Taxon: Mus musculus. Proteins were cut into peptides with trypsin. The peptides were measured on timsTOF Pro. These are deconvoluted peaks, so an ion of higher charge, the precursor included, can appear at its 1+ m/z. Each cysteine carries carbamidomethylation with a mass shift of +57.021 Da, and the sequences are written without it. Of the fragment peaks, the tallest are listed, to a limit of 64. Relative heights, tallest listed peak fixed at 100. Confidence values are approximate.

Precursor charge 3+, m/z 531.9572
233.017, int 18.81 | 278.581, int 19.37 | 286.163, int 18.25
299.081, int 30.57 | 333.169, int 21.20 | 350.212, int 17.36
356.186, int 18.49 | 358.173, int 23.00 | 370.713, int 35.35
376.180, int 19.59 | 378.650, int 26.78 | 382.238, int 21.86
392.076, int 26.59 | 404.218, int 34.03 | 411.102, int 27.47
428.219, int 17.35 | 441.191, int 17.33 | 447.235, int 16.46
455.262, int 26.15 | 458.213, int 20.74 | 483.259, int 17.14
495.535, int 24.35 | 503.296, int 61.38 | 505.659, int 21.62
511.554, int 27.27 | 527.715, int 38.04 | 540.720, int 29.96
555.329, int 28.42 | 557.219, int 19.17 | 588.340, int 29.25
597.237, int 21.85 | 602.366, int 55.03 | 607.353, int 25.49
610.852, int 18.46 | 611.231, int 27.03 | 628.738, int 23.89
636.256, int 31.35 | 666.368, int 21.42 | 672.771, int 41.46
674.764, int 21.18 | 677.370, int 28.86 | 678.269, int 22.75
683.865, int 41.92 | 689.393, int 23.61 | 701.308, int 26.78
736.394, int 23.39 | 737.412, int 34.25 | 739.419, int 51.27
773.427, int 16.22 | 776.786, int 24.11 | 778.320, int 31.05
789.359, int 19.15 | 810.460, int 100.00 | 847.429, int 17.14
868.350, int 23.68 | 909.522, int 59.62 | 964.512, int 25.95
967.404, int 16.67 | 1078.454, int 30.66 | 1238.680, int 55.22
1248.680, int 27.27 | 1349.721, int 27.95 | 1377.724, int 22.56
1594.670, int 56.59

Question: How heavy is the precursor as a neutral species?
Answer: Taking the proton mass 1.00728 off the m/z and then multiplying by 3 gives 1592.850 Da.

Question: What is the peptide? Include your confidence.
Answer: NIQESIVAHVVSAAR (90%)

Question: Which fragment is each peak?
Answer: 404.218 -> y4+, 503.296 -> y5+, 602.366 -> y6+, 739.419 -> y7+, 810.460 -> y8+, 909.522 -> y9+, 455.262 -> y9++, 555.329 -> y11++, 1238.680 -> y12+, 683.865 -> y13++, 356.186 -> b3+, 610.852 -> y12-H2O++, 1349.721 -> y13-NH3+

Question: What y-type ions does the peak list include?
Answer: y4, y5, y6, y7, y8, y9, y11, y12 and y13.